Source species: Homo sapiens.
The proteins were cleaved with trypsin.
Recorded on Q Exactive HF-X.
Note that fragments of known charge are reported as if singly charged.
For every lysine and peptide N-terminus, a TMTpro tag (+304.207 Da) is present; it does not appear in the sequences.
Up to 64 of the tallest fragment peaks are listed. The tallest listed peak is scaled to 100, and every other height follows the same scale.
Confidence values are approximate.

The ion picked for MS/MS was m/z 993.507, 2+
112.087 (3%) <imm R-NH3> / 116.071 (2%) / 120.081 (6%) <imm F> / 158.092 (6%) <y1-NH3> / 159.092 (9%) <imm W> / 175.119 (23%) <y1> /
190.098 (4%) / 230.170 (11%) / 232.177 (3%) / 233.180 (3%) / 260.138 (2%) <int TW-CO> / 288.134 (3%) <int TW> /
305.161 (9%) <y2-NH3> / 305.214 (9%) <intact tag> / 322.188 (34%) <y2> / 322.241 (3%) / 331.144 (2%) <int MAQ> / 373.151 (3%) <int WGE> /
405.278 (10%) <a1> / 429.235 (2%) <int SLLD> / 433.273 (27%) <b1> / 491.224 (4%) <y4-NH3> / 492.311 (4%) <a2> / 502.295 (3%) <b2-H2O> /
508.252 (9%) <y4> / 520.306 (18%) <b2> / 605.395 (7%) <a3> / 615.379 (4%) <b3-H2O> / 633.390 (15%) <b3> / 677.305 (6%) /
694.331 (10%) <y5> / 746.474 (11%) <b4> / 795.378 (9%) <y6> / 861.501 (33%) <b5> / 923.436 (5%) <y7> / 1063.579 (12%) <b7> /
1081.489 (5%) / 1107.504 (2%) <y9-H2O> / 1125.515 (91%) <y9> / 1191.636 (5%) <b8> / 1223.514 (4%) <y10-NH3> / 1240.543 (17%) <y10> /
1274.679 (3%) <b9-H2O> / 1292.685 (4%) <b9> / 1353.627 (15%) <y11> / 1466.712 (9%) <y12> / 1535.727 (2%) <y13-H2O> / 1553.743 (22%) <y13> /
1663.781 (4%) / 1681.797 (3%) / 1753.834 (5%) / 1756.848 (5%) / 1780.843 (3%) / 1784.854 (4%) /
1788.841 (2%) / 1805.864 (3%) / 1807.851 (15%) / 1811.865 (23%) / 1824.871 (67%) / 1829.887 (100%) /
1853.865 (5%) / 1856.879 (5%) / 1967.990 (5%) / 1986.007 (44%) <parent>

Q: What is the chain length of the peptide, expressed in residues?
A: 14 amino acid residues.

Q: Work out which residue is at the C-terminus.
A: R (arginine).

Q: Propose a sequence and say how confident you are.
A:
1. QSLLDMAQTWGEFR (confidence 99%)

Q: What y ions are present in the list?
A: y1, y2, y4, y5, y6, y7, y9, y10, y11, y12 and y13.

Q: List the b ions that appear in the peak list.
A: b1, b2, b3, b4, b5, b7, b8 and b9.